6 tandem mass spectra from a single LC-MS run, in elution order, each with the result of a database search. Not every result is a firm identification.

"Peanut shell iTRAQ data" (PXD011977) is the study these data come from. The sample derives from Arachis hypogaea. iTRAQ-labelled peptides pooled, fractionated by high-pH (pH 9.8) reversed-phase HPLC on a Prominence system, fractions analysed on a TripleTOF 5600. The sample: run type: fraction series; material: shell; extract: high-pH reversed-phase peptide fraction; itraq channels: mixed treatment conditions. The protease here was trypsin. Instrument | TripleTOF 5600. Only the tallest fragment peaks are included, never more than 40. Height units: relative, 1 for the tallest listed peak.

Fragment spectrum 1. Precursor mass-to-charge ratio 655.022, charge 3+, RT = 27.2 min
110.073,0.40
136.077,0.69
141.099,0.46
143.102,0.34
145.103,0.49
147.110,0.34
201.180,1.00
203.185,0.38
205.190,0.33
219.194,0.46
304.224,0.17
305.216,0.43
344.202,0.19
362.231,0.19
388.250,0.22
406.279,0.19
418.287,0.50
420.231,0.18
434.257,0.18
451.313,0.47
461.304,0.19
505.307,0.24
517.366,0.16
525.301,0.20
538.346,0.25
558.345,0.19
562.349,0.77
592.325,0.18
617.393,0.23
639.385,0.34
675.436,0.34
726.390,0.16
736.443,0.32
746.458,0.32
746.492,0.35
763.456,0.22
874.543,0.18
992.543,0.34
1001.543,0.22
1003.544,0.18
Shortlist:
1. [iTRAQ8plex]-TVGIAMDFSPTSK[iTRAQ8plex] selected as M+1 (very high)
Chemical formula: C73[13C]14H144N20[15N]2O26S
Theoretical neutral mass: 1961.0753 Da
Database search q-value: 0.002
Precursor neutral mass: 1962.044 Da (M+1 peak)
Fragment annotation: y1 at 451.31 | y2 at 538.35 | y3 at 639.39 | y4 at 736.44 | b3 at 562.35 | b4 at 675.44 | b5 at 746.46 | b7 at 992.54

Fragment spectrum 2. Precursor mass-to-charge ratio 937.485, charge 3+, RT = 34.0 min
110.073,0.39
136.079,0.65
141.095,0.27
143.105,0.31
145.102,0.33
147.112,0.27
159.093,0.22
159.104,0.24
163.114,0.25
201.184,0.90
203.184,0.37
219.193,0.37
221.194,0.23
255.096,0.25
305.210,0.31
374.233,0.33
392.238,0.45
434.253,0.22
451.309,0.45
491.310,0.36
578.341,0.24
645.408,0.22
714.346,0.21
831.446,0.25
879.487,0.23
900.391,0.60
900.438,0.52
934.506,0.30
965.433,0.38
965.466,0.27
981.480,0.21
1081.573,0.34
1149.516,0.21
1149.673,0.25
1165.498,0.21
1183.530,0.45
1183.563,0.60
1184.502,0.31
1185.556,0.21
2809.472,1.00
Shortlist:
1. [iTRAQ8plex]-SVSINEFLK[iTRAQ8plex]PADGEVYYGGR selected as M+1 (high)
Chemical formula: C113[13C]14H197N31[15N]2O38
Theoretical neutral mass: 2808.4908 Da
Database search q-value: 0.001
Precursor neutral mass: 2809.433 Da (M+1 peak)
Fragment annotation: y6 at 714.35 | y11 at 1183.53 | b1 at 392.24 | b2 at 491.31 | b3 at 578.34 | b6 at 934.51 | b7 at 1081.57 | precursor at 2809.47 | tag ion at 305.21

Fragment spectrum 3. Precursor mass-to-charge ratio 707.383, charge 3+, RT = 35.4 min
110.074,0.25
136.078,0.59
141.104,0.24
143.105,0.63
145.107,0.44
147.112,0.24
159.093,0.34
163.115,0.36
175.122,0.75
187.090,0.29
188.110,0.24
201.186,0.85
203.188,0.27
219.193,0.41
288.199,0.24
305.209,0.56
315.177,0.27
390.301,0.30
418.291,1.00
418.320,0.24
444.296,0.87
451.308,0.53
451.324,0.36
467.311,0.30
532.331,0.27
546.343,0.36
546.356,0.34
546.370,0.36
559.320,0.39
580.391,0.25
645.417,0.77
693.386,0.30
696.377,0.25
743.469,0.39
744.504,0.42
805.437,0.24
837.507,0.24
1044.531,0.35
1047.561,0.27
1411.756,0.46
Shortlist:
1. [iTRAQ8plex]-IQVVNSQGNAVFN[Deamidated]GVLR (very high)
Chemical formula: C86[13C]7H154N27[15N]O28
Theoretical neutral mass: 2119.1693 Da
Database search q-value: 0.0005
Precursor neutral mass: 2119.127 Da
Fragment annotation: y1 at 175.12 | y2 at 288.20 | y4 at 444.30 | y5 at 559.32 | y10 at 1047.56 | b1 at 418.29 | b2 at 546.36 | b3 at 645.42 | b4 at 744.50 | a1 at 390.30

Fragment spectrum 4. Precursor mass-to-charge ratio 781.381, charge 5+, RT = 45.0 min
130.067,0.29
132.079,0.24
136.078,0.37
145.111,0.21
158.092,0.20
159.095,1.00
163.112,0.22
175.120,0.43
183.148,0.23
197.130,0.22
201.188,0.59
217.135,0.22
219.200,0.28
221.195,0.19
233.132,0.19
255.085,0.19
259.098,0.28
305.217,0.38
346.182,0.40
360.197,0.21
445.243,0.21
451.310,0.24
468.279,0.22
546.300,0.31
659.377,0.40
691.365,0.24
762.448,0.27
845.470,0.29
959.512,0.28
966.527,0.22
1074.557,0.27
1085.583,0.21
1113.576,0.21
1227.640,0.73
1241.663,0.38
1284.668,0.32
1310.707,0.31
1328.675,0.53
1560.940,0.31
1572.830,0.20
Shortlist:
1. [iTRAQ8plex]-YRPSSAFNTPFWTTNSGNPVWNN[Deamidated]NSVLTVGNR (low)
2. [iTRAQ8plex]-YRPSSAFNTPFWTTNSGNPVWNNNSVLTVGNR selected as M+1 (very low)
3. [iTRAQ8plex]-YRPSSAFNTPFWTTNSGNPVWNNN[Deamidated]SVLTVGNR (very low)
4. [iTRAQ8plex]-YRPSSAFNTPFWTTN[Deamidated]SGNPVWNNNSVLTVGNR (very low)
Either deamidation, or the instrument picked a heavier isotope.
Precursor neutral mass: 3901.869 Da
Fragment annotation (best match): y1 at 175.12 | y3 at 346.18 | y5 at 546.30 | y6 at 659.38 | y8 at 845.47 | y9 at 959.51 | y10 at 1074.56 | b1 at 468.28 | b6 at 966.53 | b8 at 1227.64 | b9 at 1328.68 | b11 at 1572.83 | y1-NH3 at 158.09 | Y immonium at 136.08 | W immonium at 159.10

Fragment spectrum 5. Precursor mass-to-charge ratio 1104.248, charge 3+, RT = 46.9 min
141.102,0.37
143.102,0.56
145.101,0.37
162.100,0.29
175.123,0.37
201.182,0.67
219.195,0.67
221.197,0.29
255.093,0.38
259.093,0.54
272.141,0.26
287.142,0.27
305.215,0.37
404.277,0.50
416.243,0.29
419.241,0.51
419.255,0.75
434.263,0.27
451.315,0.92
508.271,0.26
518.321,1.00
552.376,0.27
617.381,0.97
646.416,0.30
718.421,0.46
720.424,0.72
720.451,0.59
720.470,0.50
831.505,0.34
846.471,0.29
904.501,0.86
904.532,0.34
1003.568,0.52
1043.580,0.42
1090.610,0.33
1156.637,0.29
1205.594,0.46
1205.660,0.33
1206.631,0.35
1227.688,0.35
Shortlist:
1. [iTRAQ8plex]-NVVTGEVSDLSVN[Deamidated]GLFFAIGHEPATK[iTRAQ8plex] (high)
Chemical formula: C135[13C]14H236N36[15N]2O46
Theoretical neutral mass: 3309.7706 Da
Precursor neutral mass: 3309.722 Da
Fragment annotation: y1 at 451.32 | y4 at 720.45 | y7 at 1043.58 | y9 at 1227.69 | y13++ at 846.47 | b1 at 419.26 | b2 at 518.32 | b3 at 617.38 | b6 at 904.50 | b7 at 1003.57 | b8 at 1090.61 | y5-H2O++ at 416.24

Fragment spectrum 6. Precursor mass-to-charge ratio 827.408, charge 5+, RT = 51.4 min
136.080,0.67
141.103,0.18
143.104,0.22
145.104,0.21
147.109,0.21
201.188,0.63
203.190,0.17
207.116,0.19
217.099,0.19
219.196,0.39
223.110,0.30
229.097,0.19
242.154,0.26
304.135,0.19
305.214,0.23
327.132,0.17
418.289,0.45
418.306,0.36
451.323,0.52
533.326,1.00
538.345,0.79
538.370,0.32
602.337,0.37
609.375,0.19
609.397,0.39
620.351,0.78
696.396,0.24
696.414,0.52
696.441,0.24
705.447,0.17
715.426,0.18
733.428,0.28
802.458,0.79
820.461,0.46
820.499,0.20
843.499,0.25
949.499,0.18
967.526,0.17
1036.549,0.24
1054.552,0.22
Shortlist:
1. [iTRAQ8plex]-LDSLSFSYNNFEQDDERNLILQGDATFSASK[iTRAQ8plex] (high)
Chemical formula: C167[13C]14H278N46[15N]2O62
Theoretical neutral mass: 4132.0487 Da
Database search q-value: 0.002
Precursor neutral mass: 4132.004 Da
Fragment annotation: y1 at 451.32 | y2 at 538.35 | y3 at 609.40 | y4 at 696.41 | y5 at 843.50 | b1 at 418.29 | b2 at 533.33 | b3 at 620.35 | b4 at 733.43 | b5 at 820.46 | b6 at 967.53 | b7 at 1054.55 | b3-H2O at 602.34 | b4-H2O at 715.43 | b5-H2O at 802.46 | b7-H2O at 1036.55